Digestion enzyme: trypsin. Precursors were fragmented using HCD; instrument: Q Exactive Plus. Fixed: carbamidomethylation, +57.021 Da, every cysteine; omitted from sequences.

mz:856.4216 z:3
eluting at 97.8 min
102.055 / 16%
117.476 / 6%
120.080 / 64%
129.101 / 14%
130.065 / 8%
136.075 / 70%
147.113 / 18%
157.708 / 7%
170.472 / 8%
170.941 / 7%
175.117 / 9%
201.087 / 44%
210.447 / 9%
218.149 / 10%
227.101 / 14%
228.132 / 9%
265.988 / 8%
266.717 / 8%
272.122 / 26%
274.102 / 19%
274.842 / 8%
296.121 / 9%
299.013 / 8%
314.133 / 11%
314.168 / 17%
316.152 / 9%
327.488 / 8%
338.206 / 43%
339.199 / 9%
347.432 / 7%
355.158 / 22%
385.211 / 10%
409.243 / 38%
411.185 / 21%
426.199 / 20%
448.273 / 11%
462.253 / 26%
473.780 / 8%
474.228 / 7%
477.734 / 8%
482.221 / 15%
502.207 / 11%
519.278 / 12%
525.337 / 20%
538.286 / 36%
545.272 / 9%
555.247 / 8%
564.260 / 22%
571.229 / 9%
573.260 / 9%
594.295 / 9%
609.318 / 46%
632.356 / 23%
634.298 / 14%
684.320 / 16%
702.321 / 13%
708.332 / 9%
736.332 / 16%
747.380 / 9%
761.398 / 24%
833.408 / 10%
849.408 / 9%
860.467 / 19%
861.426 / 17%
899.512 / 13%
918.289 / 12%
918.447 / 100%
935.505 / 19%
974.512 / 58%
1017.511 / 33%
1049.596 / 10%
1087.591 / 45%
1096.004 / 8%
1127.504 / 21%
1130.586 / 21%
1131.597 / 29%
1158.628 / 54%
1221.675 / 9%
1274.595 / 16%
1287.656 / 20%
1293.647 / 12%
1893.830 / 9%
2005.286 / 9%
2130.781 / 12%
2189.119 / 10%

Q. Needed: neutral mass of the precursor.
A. (m/z − 1.00728) × 3 = 2566.243 Da.

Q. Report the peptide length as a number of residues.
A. Its length is 24 residues.

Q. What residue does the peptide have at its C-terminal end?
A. Lysine, K.

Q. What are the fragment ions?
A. 147.11 is y1 +K, 218.15 is y2 +A, 519.28 is y5 +EAT, 634.30 is y6 +D, 747.38 is y7 +I, 861.43 is y8 +N, 918.45 is y9 +G, 1017.51 is y10 +V, 1130.59 is y11 +L, 1293.65 is y12 +Y, 274.10 is b3 +SGE, 502.21 is b5 +LD, 702.32 is b7 +SL, 1127.50 is b11, 1274.60 is b12 +F, 129.10 is y1-H2O, 571.23 is b6-H2O, 684.32 is b7-H2O, 355.16 is internal-PEQ, 573.26 is internal-PEQAF, 102.06 is Imm-E, 120.08 is Imm-F, 136.08 is Imm-Y, 1131.60 is y11 M+1

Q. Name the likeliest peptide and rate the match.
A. SGELDSLPEQAFYLVGNIDEATAK
Posterior probability: 99%